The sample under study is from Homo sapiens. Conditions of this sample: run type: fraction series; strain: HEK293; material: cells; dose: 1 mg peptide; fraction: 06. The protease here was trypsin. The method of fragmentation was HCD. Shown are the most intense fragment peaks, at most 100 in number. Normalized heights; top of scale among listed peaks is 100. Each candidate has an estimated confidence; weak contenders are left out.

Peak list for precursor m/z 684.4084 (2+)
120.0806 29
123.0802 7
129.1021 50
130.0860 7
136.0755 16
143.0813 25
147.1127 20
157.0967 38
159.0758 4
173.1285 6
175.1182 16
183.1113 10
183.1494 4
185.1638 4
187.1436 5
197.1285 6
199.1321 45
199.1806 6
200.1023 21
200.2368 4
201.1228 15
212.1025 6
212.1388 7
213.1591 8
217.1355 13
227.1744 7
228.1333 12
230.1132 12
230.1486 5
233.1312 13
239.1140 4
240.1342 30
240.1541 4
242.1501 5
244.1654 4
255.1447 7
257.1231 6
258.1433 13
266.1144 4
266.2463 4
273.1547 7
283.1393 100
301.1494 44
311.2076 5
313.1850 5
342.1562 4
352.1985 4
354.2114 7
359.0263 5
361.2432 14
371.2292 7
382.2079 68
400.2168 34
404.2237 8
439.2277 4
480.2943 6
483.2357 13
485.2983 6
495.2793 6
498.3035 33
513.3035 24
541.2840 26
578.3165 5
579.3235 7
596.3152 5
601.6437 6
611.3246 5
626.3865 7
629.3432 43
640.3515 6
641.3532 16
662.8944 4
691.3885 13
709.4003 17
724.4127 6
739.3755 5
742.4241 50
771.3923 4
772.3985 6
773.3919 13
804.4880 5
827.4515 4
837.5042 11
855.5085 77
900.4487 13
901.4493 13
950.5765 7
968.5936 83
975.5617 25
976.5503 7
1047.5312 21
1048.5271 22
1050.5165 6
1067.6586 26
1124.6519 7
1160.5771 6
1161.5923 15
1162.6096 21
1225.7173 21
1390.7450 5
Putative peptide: (carb)-VGTVLLIMHTLK (secure, 99%)
Modifications: carbamylation on the N-terminus | Theoretical neutral mass: 1366.8006 Da | Mass error: +1.2 ppm | Cleavages seen: 10 of 11
Peak labels:
| m/z | ion |
|---|---|
| 147.1127 | y1+ |
| 361.2432 | y3+ |
| 498.3035 | y4+ |
| 629.3432 | y5+ |
| 742.4241 | y6+ |
| 855.5085 | y7+ |
| 968.5936 | y8+ |
| 1067.6586 | y9+ |
| 1225.7173 | y11+ |
| 143.0813 | b1+ |
| 200.1023 | b2+ |
| 301.1494 | b3+ |
| 400.2168 | b4+ |
| 513.3035 | b5+ |
| 626.3865 | b6+ |
| 129.1021 | y1-H2O+ |
| 130.0860 | y1-NH3+ |
| 480.2943 | y4-H2O+ |
| 611.3246 | y5-H2O+ |
| 724.4127 | y6-H2O+ |
| 837.5042 | y7-H2O+ |
| 950.5765 | y8-H2O+ |
| 283.1393 | b3-H2O+ |
| 382.2079 | b4-H2O+ |
| 495.2793 | b9-H2O++ |
| 273.1547 | a3+ |
| 159.0758 | internal-GT |
| 173.1285 | internal-TV-CO |
| 183.1113 | internal-TV-H2O |
| 185.1638 | internal-VL-CO |
| 199.1806 | internal-LL-CO |
| 201.1228 | internal-TV |
| 213.1591 | internal-VL |
| 227.1744 | internal-LL |
| 239.1140 | internal-HT |
| 240.1342 | internal-GTV-H2O |
| 258.1433 | internal-GTV |
| 352.1985 | internal-HTL |
| 371.2292 | internal-GTVL |
| 483.2357 | internal-IMHT |